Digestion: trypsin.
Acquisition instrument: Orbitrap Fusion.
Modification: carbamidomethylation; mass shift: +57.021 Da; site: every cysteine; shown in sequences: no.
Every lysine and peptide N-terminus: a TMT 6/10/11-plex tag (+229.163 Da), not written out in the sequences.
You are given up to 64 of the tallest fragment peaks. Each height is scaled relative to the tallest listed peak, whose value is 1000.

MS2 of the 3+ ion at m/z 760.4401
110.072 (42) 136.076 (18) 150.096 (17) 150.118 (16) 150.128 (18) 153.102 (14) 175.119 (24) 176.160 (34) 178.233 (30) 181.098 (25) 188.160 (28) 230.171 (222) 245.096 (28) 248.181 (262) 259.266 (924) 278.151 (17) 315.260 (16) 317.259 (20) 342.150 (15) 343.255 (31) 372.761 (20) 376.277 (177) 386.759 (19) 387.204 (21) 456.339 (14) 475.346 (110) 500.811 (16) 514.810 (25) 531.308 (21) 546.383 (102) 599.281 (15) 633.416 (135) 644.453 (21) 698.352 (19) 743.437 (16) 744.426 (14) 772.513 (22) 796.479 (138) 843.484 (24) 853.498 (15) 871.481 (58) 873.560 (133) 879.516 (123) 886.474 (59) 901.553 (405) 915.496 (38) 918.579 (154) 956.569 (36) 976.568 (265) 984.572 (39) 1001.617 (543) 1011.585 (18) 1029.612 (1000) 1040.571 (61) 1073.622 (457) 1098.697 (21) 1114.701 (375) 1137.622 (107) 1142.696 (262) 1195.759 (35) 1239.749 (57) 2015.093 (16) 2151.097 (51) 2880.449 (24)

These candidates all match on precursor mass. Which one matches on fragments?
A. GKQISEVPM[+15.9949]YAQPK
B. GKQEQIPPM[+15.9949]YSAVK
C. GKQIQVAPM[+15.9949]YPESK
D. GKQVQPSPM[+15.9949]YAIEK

Answer: B
Per candidate, the matched b and y ions number 4 for A, 14 for B, 4 for C and 4 for D.

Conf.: 99%
Identified fragments:
  376.277 y1
  475.346 y2
  546.383 y3
  633.416 y4
  796.479 y5
  1040.571 y7
  1137.622 y8
  644.453 b2
  772.513 b3
  386.759 b3 2+
  901.553 b4
  1029.612 b5
  1142.696 b6
  1239.749 b7
  879.516 y6-CH4SO
  976.568 y7-CH4SO
  1073.622 y8-CH4SO
  873.560 a4
  1001.617 a5
  1114.701 a6
  342.150 internal PPM[+15.9949]
  136.076 Imm-Y
  230.171 cleaved tag